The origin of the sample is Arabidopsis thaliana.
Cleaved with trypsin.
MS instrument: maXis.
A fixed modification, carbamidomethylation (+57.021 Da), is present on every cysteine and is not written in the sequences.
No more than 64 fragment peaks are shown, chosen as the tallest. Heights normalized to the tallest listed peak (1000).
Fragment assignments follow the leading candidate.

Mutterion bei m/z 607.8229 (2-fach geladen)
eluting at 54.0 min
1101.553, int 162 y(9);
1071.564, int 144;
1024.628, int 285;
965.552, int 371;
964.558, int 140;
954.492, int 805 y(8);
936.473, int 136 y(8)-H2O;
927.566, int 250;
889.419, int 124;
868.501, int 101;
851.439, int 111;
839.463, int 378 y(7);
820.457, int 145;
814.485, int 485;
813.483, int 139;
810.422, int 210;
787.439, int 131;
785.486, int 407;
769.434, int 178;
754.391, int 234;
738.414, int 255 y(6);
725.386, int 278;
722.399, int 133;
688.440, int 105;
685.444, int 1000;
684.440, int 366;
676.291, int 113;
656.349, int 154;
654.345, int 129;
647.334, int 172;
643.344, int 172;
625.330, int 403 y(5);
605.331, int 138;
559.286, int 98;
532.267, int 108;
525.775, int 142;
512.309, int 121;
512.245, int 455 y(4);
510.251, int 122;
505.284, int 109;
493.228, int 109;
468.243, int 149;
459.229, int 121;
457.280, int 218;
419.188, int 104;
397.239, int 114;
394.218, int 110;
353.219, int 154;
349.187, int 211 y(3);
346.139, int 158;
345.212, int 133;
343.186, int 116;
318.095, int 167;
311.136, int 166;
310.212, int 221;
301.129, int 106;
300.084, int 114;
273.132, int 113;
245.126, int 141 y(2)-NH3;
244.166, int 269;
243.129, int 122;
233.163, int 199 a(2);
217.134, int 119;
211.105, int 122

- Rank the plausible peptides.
  - LFDTLLYSSR (99%)

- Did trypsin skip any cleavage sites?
  Zero missed sites.

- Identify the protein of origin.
  ARM repeat superfamily protein (At2g26780, F4IVJ8), residues 917 to 926 (other genes whose proteins hold it: 5).